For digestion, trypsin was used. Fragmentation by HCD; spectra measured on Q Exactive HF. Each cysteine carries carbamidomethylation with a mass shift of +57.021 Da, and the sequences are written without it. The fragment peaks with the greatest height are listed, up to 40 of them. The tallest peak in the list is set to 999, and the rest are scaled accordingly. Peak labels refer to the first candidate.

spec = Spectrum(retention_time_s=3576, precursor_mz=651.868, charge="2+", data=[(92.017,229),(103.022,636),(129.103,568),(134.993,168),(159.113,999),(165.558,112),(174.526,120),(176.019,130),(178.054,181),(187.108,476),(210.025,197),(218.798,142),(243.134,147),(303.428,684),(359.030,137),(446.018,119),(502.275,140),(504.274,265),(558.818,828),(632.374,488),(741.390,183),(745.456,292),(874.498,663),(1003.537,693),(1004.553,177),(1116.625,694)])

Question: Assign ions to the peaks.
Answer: 159.113 = a2, 187.108 = b2, 243.134 = internal LE, 502.275 = y8^2, 504.274 = y4, 558.818 = y9^2, 632.374 = y5, 745.456 = y6, 874.498 = y7, 1003.537 = y8, 1116.625 = y9

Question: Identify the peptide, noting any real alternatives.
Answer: SVLEELKEISR
Confidence: 0.99
Could also be: none in contention

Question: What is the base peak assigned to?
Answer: m/z 159.113 is labelled a2, which refers to the first 2 residues (SV), charge 1+, minus CO.

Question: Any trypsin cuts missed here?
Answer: After K7; 1 in total.

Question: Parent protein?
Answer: Uncharacterized protein (Dvir\GJ10887, B4M473), residues 212 to 222.

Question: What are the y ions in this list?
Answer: y4, y5, y6, y7, y8 and y9.